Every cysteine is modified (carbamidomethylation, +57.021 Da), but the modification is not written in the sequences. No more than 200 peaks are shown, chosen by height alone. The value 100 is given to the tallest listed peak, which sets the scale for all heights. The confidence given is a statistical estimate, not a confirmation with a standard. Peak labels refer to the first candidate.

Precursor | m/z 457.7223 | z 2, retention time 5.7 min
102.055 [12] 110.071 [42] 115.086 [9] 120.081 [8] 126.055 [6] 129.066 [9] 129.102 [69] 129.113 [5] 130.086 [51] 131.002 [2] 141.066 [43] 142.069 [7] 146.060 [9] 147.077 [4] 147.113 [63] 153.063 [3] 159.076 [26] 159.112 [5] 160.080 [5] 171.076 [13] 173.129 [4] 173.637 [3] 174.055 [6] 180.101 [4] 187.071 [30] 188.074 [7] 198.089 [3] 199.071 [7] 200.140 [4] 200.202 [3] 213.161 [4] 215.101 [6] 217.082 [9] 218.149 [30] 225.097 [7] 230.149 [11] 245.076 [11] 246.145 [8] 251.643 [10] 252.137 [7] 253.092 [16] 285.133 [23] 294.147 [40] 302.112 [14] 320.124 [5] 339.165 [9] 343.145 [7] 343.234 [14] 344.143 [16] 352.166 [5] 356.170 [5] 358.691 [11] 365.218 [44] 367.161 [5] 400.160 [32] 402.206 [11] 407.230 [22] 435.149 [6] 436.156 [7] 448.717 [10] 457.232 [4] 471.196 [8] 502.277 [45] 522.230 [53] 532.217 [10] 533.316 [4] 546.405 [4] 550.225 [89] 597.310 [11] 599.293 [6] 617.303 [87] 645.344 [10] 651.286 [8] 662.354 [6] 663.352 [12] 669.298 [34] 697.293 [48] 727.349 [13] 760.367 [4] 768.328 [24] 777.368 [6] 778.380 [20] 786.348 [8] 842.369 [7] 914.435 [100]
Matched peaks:
  147.11 y1+ +K
  218.15 y2+ +A
  365.22 y3+ +F
  502.28 y4+ +H
  251.64 y4++
  617.30 y5+ +D
  358.69 y6++ +V
  402.21 y7++ +S
  199.07 b2+ +(pyro)-QS
  550.23 b5+ +VDH
  697.29 b6+ +F
  768.33 b7+ +A
  129.10 y1-H2O+
  130.09 y1-NH3+
  200.14 y2-H2O+
  599.29 y5-H2O+
  532.22 b5-H2O+
  171.08 a2+
  522.23 a5+
  669.30 a6+
  448.72 p-H2O++
  914.44 p+
  215.10 internal VD
  225.10 internal DH-CO
  253.09 internal DH
  285.13 internal HF
  356.17 internal HFA
  400.16 internal DHF
  471.20 internal DHFA
  110.07 imm. H
  120.08 imm. F
Top hit: (pyro)-QSVDHFAK - very strong
Mods: cyclisation to pyroglutamate on the N-terminus
Calculated mass: 913.4294 Da
Mass error: +0.7 ppm
Intensity explained: 65%
Backbone bonds with an ion: 7 of 7
Precursor neutral mass: 913.430 Da

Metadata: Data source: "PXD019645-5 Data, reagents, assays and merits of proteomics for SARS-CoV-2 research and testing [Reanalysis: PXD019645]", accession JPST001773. Digested with trypsin. MS instrument: Orbitrap Fusion Lumos.